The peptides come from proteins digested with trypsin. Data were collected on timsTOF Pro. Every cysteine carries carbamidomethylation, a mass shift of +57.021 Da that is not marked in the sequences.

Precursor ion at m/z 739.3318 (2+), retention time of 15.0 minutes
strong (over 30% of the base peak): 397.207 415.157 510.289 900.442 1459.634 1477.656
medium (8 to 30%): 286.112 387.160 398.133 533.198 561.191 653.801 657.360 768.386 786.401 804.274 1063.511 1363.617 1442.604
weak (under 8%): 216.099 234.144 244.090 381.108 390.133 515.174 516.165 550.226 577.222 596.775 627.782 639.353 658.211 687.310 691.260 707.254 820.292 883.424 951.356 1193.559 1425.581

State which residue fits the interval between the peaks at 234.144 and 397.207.
With a residue mass of 163.063, tyrosine (Y) matches the gap of 163.063.

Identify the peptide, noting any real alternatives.
1) NGNEYNEFLYSK (0.99)

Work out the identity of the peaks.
{"216.099": "internal NE-CO", "234.144": "y(2)", "244.090": "internal NE", "286.112": "b(3)", "387.160": "a(4)", "397.207": "y(3)", "398.133": "b(4)-NH3", "415.157": "b(4)", "510.289": "y(4)", "561.191": "b(5)-NH3", "596.775": "y(9)(2+)", "639.353": "y(5)-H2O", "653.801": "y(10)(2+)", "657.360": "y(5)", "768.386": "y(6)-H2O", "786.401": "y(6)", "804.274": "b(7)-NH3", "883.424": "y(7)-NH3", "900.442": "y(7)", "951.356": "b(8)-NH3", "1063.511": "y(8)", "1363.617": "y(11)", "1477.656": "precursor"}

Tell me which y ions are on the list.
y2, y3, y4, y5, y6, y7, y8, y9, y10 and y11.

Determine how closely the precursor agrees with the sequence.
Calculated m/z 739.3333 implies an error of -2.1 ppm.

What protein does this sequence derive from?
Cytochrome b-c1 complex subunit 8, mitochondrial (QCR8, P08525), residues 72 to 83.